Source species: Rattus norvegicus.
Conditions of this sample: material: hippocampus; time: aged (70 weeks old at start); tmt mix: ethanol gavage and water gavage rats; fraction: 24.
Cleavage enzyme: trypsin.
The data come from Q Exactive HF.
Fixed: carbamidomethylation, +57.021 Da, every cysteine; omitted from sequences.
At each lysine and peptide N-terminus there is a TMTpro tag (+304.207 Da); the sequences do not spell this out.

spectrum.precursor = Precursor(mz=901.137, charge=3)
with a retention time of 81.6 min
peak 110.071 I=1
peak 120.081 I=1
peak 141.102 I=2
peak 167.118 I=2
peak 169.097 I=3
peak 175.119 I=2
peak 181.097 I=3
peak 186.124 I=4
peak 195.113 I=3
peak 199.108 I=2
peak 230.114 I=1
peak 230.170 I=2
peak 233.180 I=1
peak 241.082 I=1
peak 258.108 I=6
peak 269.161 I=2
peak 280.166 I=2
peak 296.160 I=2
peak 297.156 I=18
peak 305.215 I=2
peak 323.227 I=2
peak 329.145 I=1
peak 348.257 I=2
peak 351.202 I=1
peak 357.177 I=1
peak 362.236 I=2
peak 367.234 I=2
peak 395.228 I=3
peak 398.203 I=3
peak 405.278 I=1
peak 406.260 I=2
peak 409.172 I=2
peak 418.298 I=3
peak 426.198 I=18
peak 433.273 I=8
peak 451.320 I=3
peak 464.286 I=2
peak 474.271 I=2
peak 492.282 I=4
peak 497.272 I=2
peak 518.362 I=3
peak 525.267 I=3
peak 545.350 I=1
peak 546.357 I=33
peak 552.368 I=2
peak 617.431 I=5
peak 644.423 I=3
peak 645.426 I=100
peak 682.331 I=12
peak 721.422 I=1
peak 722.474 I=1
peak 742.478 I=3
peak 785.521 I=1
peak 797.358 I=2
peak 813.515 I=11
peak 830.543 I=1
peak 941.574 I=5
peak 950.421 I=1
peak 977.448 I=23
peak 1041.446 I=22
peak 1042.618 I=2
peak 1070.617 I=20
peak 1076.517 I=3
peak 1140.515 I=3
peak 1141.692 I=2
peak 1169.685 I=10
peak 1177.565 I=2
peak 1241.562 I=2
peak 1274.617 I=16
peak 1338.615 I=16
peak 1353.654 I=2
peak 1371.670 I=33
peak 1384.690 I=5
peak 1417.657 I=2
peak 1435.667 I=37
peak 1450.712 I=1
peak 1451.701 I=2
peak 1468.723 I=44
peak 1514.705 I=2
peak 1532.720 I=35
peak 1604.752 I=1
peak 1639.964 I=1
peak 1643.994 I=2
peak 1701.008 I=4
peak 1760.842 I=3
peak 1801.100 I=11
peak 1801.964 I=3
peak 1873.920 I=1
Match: GAIVPAQEVPPPTVPM(+15.99)DYSWAR
Confidence: secure, 99%
Formula: C117[13C]7H190N28[15N]2O35S | Backbone bonds with an ion: 17 of 21 | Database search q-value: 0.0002 | Taxon: Rattus norvegicus | Order taken from the database: P15-M16, Y18-A21
Ions assigned: 645.426 is b4, 1468.723 is y13-CH4SO, 1435.667 is y12, 1532.720 is y13, 546.357 is b3, 1371.670 is y12-CH4SO, 977.448 is y8-CH4SO, 1041.446 is y8, 1070.617 is b8, 297.156 is PAQ internal, 426.198 is PAQE internal, 1338.615 is y11, 1274.617 is y11-CH4SO, 682.331 is y5, 813.515 is b6, 1169.685 is b9, 433.273 is b2, 258.108 is QE internal, 617.431 is a4, 941.574 is b7, 492.282 is PPPTV internal, 395.228 is PPTV internal, 169.097 is PA internal, 181.097 is PT-H2O internal, 518.362 is a3, 195.113 is PP internal, 742.478 is b5, 525.267 is PAQEV internal, 1076.517 is y9-CH4SO, 1760.842 is y15, 1140.515 is y9, 175.119 is y1, 167.118 is PP-CO internal, 1177.565 is y10-CH4SO, 199.108 is PT internal, 1141.692 is a9, 305.215 is tag ion, 797.358 is y6, 1241.562 is y10, 1417.657 is y12-H2O, 141.102 is PA-CO internal, 362.236 is b1, 296.160 is PPT internal, 1514.705 is y13-H2O, 1042.618 is a8, 357.177 is QEV internal, 785.521 is a6, 329.145 is AQE internal, 230.114 is QE-CO internal, 405.278 is a2